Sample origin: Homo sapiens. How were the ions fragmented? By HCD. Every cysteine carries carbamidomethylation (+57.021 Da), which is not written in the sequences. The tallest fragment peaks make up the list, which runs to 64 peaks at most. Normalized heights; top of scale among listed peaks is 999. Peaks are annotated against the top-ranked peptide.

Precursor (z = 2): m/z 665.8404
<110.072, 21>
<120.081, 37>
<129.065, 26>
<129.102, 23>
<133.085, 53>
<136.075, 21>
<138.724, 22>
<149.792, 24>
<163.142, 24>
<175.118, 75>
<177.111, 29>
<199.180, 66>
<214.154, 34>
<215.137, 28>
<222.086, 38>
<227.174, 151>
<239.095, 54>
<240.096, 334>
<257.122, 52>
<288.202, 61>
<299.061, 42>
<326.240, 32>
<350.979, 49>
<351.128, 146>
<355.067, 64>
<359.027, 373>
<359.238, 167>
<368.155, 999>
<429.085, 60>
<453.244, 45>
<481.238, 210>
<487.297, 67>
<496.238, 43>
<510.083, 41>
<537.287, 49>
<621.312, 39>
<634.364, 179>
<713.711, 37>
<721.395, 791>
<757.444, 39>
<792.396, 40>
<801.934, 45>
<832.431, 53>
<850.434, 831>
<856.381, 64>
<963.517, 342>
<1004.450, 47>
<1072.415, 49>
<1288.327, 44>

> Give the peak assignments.
mz,ion
120.081,imm. F
175.118,y1
222.086,b2-H2O
240.096,b2
257.122,int. QQ
288.202,y2
351.128,b3-NH3
359.238,y3
368.155,b3
453.244,a4
481.238,b4
487.297,y4
537.287,y9-H2O^2+
634.364,y5
721.395,y6
832.431,y7-H2O
850.434,y7
963.517,y8

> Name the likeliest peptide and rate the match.
1. (pyro)-QQQLESFQALR, probability 99%